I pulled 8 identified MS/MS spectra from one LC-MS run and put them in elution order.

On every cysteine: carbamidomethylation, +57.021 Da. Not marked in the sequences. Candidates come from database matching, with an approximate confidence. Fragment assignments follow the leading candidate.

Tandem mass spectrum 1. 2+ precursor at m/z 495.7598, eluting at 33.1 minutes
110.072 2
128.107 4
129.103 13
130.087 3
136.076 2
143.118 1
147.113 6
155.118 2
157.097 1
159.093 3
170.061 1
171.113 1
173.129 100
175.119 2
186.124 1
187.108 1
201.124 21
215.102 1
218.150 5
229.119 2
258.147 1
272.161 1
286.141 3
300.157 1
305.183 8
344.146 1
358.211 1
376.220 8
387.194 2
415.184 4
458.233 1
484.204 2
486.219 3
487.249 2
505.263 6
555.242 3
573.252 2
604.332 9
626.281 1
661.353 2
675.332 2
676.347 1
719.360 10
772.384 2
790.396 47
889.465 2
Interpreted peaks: 147.113 y1 +K, 218.150 y2 +A, 305.183 y3 +S, 376.220 y4 +A, 505.263 y5 +E, 604.332 y6 +V, 719.360 y7 +D, 790.396 y8 +A, 889.465 y9 +V, 201.124 b2 +TV, 272.161 b3 +A, 129.103 y1-H2O, 130.087 y1-NH3, 358.211 y4-H2O, 772.384 y8-H2O, 173.129 a2, 487.249 precursor-NH3++, 143.118 internal VA-CO, 171.113 internal VA, 187.108 internal DV-CO, 215.102 internal DV, 229.119 internal VE, 286.141 internal VAD, 300.157 internal VEA, 344.146 internal DVE, 415.184 internal ADVE
Interpretation: TVADVEASAK (confidence 0.99)
Theoretical neutral mass: 989.5029 Da; Backbone bonds with an ion: 9 of 9; Organism: Bombyx mori; Stretches of unproven order: none

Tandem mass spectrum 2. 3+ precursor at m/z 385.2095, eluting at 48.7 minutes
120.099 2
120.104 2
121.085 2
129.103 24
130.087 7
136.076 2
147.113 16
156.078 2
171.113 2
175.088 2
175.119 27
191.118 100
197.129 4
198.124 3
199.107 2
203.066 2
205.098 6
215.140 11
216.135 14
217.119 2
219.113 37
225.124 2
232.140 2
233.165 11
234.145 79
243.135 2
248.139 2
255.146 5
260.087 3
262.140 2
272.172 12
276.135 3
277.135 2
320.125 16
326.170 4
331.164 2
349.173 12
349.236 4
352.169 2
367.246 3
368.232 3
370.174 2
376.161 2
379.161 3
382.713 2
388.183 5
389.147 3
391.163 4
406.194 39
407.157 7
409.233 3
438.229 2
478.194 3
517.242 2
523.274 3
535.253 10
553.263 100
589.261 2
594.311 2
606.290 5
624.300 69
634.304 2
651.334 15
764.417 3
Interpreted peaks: 175.119 y1 +R, 272.172 y2 +P, 409.233 y3 +H, 523.274 y4 +N, 262.140 y4++, 594.311 y5 +A, 651.334 y6 +G, 326.170 y6++, 764.417 y7 +L, 382.713 y7++, 255.146 y2-NH3, 634.304 y6-NH3, 438.229 y8-H2O++, 233.165 a2
Interpretation: FIELGANHPR (confidence 0.90)
Theoretical neutral mass: 1152.6040 Da; Backbone bonds with an ion: 7 of 9; Stretches of unproven order: F1-E3

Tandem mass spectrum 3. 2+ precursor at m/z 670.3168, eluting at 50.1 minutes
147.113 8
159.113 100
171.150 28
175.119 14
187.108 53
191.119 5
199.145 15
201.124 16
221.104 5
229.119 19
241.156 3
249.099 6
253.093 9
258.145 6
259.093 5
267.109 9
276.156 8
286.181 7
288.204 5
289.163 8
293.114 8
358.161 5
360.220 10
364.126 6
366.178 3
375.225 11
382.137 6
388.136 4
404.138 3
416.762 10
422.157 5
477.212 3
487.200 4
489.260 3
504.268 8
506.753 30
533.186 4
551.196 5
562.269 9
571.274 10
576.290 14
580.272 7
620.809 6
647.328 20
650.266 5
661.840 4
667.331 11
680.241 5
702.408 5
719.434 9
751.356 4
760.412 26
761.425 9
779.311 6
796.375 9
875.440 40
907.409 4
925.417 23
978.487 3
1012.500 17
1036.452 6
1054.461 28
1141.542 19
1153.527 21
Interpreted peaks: 147.113 y1 +K, 276.156 y2 +E, 375.225 y3 +V, 504.268 y4 +E, 667.331 y5 +Y, 796.375 y6 +E, 925.417 y7 +E, 1054.461 y8 +E, 1153.527 y9 +V, 187.108 b2 +SV, 258.145 y2-H2O, 907.409 y7-H2O, 1036.452 y8-H2O, 159.113 a2, 358.161 internal VEE, 388.136 internal EEE, 422.157 internal EEY, 551.196 internal EEEY
Interpretation: SVVEEEYEVEK (confidence 0.99)
Theoretical neutral mass: 1338.6191 Da; Backbone bonds with an ion: 9 of 10; Organism: Bombyx mori; Stretches of unproven order: S1-V2
Further peaks fit a co-eluting peptide: VVEHDLASWQR, 2+, precursor 670.34. Ions: 175.119 y1, 199.145 b2, 489.260 y3, 576.290 y4, 580.272 b5, 647.328 y5, 760.412 y6, 875.440 y7, 1012.500 y8, 1141.542 y9

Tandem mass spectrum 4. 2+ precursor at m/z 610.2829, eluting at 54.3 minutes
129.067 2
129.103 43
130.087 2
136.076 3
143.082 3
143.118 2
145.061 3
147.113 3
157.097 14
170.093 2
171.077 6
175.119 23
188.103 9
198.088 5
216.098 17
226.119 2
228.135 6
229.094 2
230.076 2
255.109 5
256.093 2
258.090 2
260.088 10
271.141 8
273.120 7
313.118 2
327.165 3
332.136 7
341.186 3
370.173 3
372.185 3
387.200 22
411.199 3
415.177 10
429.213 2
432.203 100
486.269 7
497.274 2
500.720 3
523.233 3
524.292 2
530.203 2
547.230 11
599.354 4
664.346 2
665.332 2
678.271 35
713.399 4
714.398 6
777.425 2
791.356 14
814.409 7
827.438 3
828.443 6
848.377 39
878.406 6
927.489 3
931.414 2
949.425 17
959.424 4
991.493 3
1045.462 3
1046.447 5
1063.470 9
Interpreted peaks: 175.119 y1 +R, 432.203 y3 +PC, 547.230 y4 +D, 678.271 y5 +M, 791.356 y6 +I, 848.377 y7 +G, 949.425 y8 +T, 1063.470 y9 +N, 157.097 b2 +GV, 271.141 b3 +N, 372.185 b4 +T, 429.213 b5 +G, 415.177 y3-NH3, 530.203 y4-NH3, 931.414 y8-H2O, 1046.447 y9-NH3, 523.233 y9-H2O++, 411.199 b5-H2O, 129.103 a2, 188.103 internal NT-CO, 198.088 internal NT-H2O, 216.098 internal NT, 255.109 internal NTG-H2O, 258.090 internal PC, 273.120 internal NTG
Interpretation: GVNTGIMDPCR (confidence 0.99)
Theoretical neutral mass: 1218.5485 Da; Backbone bonds with an ion: 8 of 10; Stretches of unproven order: G1-V2, P9-C10
Further peaks fit a co-eluting peptide: SGDMNNLVPDR, 2+, precursor 609.28. Ions: 145.061 b2, 260.088 b3, 387.200 y3, 486.269 y4, 599.354 y5, 713.399 y6, 827.438 y7

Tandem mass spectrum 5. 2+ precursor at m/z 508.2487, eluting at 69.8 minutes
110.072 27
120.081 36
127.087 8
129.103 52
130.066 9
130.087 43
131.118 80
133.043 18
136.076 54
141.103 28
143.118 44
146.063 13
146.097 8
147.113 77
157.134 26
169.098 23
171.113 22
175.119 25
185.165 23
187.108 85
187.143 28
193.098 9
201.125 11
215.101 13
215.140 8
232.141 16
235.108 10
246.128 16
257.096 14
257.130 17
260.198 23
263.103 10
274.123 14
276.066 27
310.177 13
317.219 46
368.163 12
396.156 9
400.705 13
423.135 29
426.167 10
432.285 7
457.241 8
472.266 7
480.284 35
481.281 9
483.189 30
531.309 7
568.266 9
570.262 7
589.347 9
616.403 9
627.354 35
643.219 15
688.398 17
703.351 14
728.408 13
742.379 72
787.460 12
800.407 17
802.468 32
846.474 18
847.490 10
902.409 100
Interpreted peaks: 147.113 y1 +K, 260.198 y2 +I, 317.219 y3 +G, 480.284 y4 +Y, 627.354 y5 +F, 742.379 y6 +D, 902.409 y7 +C, 274.123 b2 +LC, 129.103 y1-H2O, 130.087 y1-NH3, 246.128 a2, 368.163 internal FYG, 423.135 internal CDF, 426.167 internal DFY, 483.189 internal DFYG, 120.081 immonium F, 133.043 immonium C(cam), 136.076 immonium Y
Interpretation: LCDFYGIK (confidence 0.99)
Theoretical neutral mass: 1014.4845 Da; Backbone bonds with an ion: 7 of 7; Organism: Bombyx mori; Stretches of unproven order: none

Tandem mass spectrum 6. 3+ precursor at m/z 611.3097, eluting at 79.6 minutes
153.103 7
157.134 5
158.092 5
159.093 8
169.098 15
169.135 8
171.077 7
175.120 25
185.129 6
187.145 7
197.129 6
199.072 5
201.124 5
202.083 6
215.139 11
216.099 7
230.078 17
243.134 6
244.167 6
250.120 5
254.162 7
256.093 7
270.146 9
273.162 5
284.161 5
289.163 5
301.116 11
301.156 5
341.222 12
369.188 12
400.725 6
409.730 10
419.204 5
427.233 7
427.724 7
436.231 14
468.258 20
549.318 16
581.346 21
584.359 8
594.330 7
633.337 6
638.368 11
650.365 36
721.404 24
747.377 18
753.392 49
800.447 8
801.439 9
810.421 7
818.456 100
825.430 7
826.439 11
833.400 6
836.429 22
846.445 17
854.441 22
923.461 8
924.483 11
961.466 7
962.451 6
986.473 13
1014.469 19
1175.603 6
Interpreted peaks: 175.120 y1 +R, 289.163 y2 +N, 436.231 y3 +F, 549.318 y4 +L, 650.365 y5 +T, 721.404 y6 +A, 818.456 y7 +P, 409.730 y7++, 254.162 b2 +RP, 369.188 b3 +D, 468.258 b4 +V, 581.346 b5 +I, 638.368 b6 +G, 753.392 b7 +D, 854.441 b8 +T, 427.724 b8++, 1014.469 b9 +C, 158.092 y1-NH3, 419.204 y3-NH3, 633.337 y5-NH3, 800.447 y7-H2O, 400.725 y7-H2O++, 961.466 y8-NH3, 836.429 b8-H2O, 986.473 a9, 169.098 internal PA, 187.145 internal TL-CO, 197.129 internal TL-H2O, 215.139 internal TL, 270.146 internal PAT
Interpretation: RPDVIGDTCPATLFNR (confidence 0.99)
Theoretical neutral mass: 1830.9047 Da; Backbone bonds with an ion: 14 of 15; Organism: Bombyx mori; Stretches of unproven order: R1-P2

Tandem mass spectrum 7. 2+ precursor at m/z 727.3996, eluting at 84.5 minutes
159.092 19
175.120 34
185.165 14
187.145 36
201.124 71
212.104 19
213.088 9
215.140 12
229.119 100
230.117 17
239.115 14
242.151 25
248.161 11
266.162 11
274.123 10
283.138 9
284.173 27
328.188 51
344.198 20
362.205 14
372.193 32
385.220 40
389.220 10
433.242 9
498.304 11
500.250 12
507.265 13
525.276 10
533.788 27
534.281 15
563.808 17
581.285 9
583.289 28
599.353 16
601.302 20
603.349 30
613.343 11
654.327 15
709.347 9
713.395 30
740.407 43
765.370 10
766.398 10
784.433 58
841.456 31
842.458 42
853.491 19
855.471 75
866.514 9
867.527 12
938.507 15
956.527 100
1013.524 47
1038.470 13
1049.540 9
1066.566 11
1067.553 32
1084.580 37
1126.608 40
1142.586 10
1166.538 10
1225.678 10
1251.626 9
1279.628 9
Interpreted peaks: 248.161 y2 +TK, 362.205 y3 +N, 433.242 y4 +A, 603.349 y6 +GL, 740.407 y7 +H, 853.491 y8 +I, 1013.524 y9 +C, 507.265 y9++, 1126.608 y10 +I, 563.808 y10++, 1225.678 y11 +V, 613.343 y11++, 229.119 b2 +DL, 328.188 b3 +V, 601.302 b5 +IC, 344.198 y3-H2O, 583.289 b5-H2O, 201.124 a2, 242.151 internal GLA
Interpretation: DLVICIHGLANTK (confidence 0.99)
Theoretical neutral mass: 1452.7759 Da; Backbone bonds with an ion: 9 of 12; Organism: Bombyx mori; Stretches of unproven order: D1-L2, G8-L9, T12-K13

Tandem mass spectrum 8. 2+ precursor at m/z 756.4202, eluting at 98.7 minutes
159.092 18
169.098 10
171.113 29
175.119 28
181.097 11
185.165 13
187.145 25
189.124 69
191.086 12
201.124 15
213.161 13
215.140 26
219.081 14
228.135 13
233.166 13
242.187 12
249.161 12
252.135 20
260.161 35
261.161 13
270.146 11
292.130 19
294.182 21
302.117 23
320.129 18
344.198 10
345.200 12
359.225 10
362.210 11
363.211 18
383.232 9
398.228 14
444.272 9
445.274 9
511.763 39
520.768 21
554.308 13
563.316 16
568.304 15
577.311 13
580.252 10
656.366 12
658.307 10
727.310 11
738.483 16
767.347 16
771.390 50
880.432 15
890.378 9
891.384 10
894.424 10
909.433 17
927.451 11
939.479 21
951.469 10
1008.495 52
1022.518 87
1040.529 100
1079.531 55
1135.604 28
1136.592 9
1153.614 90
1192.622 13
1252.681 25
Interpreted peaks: 189.124 y2 +GL, 260.161 y3 +A, 242.187 b2 +IK, 656.366 b6, 771.390 b7 +D, 939.479 b9 +PA, 1040.529 b10 +T, 520.768 b10++, 1153.614 b11 +I, 577.311 b11++, 1252.681 b12 +V, 171.113 y2-H2O, 1022.518 b10-H2O, 511.763 b10-H2O++, 1135.604 b11-H2O, 1136.592 b11-NH3, 568.304 b11-H2O++, 169.098 internal PA, 185.165 internal IV-CO, 187.145 internal TI-CO, 213.161 internal IV, 215.140 internal TI, 228.135 internal VAG, 252.135 internal PAT-H2O, 270.146 internal PAT, 383.232 internal PATI
Interpretation: IKEGVEDPATIVAGL (confidence 0.99)
Theoretical neutral mass: 1510.8243 Da; Backbone bonds with an ion: 8 of 14; Organism: Bombyx mori; Stretches of unproven order: I1-K2, E3-E6, P8-A9, G14-L15
Further peaks fit a co-eluting peptide: SMTIAGALWNYER, 2+, precursor 756.37. Ions: 175.119 y1, 219.081 b2, 320.129 b3, 767.347 y5, 880.432 y6, 951.469 y7, 1008.495 y8, 1079.531 y9, 1192.622 y10

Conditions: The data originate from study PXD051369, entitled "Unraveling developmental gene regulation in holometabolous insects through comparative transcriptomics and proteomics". Sample origin: Bombyx mori. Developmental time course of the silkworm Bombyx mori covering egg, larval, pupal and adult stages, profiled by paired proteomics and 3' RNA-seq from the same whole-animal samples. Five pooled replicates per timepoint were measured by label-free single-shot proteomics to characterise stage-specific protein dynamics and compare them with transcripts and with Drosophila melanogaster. The sample: material: whole animal; time: pupa, day 3 post-pupation; stage: pupa. Proteins were proteolysed with trypsin. For these measurements the instrument was Orbitrap Exploris 480 and fragmentation was done by HCD.